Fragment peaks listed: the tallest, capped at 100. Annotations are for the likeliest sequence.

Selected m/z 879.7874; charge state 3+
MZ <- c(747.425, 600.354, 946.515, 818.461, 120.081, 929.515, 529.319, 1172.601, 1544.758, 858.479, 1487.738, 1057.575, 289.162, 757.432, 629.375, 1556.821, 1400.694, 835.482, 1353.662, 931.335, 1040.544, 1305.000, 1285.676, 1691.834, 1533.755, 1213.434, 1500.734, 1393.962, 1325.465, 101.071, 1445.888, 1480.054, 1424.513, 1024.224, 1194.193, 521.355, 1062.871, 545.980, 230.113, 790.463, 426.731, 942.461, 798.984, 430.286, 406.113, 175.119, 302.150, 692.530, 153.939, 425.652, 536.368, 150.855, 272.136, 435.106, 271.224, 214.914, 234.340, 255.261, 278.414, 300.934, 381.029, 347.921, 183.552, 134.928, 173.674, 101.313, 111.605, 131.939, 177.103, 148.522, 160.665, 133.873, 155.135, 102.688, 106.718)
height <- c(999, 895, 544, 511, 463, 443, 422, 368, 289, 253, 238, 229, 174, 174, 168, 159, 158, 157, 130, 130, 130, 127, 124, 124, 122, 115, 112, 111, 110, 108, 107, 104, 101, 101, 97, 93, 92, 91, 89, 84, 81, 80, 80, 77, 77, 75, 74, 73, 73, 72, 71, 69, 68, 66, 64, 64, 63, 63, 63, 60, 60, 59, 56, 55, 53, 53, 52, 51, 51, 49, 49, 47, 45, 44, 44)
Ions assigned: 175.119 y1, 289.162 y2, 629.375 y5, 757.432 y6, 858.479 y7, 929.515 y8, 1057.575 y9, 1172.601 y10, 1285.676 y11, 1400.694 y12, 1487.738 y13, 1544.758 y14, 1691.834 y15, 529.319 b3, 600.354 b4, 747.425 b5, 818.461 b6, 946.515 b7, 272.136 y2-NH3, 1040.544 y9-NH3, 430.286 a2, 790.463 a6, 230.113 internal TQ, 101.071 imm(Q), 120.081 imm(F)
Proposed sequence: [TMT6plex]-EVAAFAQFGSDLDQATQNLLNR
Est. probability: 0.99
Other candidates: none close
Mods: a TMT 6/10/11-plex tag on the N-terminus | Molecular formula: C112[13C]4H182N31[15N]O38 | Monoisotopic mass: 2636.3397 Da | Backbone bonds with an ion: 17 of 21 | Taxon: Mytilus galloprovincialis | Order taken from the database: E1-A3, N18-L20

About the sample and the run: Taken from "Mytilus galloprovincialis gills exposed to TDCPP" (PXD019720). Sample species: Mytilus galloprovincialis. The protease used was trypsin. Note that the instrument was LTQ Orbitrap Elite.